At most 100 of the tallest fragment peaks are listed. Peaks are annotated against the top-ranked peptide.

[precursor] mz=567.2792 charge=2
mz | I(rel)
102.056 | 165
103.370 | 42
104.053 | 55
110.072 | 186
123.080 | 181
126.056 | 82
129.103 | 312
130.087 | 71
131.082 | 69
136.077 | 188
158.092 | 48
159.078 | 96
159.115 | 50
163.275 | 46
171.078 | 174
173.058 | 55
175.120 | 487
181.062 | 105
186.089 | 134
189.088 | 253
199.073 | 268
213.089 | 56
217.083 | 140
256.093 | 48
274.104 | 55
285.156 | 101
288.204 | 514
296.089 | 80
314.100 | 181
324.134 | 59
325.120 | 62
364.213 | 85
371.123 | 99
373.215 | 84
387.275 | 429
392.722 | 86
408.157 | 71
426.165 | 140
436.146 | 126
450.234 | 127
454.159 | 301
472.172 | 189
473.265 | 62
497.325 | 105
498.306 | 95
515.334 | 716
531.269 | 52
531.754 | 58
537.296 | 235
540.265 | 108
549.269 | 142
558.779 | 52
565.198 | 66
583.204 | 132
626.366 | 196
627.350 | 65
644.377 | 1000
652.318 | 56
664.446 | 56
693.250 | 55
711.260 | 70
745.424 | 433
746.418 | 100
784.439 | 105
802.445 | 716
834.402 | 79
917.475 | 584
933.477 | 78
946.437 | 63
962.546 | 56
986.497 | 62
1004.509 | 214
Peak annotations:
175.12	y1 +R
288.20	y2 +L
387.28	y3 +V
515.33	y4 +Q
644.38	y5 +E
745.42	y6 +T
373.22	y6(2+)
802.45	y7 +G
917.48	y8 +D
1004.51	y9 +S
217.08	b2 +ES
158.09	y1-17
497.33	y4-18
498.31	y4-17
626.37	y5-18
627.35	y5-17
364.21	y6-18(2+)
784.44	y7-18
392.72	y7-18(2+)
450.23	y8-18(2+)
986.50	y9-18
199.07	b2-18
314.10	b3-18
371.12	b4-18
472.17	b5-18
102.06	a1
189.09	a2
131.08	int(GT-28)
159.08	int(GT)
173.06	int(DG)
256.09	int(DGT-18)
274.10	int(DGT)
Putative peptide: ESDGTEQVLR - 99%
Mods: none | Monoisotopic mass: 1132.5360 Da | Matched intensity: 65% | Bonds covered: 9 of 9 | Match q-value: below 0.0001 | Neutral mass: 1132.544 Da

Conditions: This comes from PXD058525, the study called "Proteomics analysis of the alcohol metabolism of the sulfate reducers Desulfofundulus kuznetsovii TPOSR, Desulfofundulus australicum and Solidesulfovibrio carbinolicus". Peptides were produced with trypsin as the protease. MS instrument: Orbitrap Exploris 480 | fragmentation: HCD.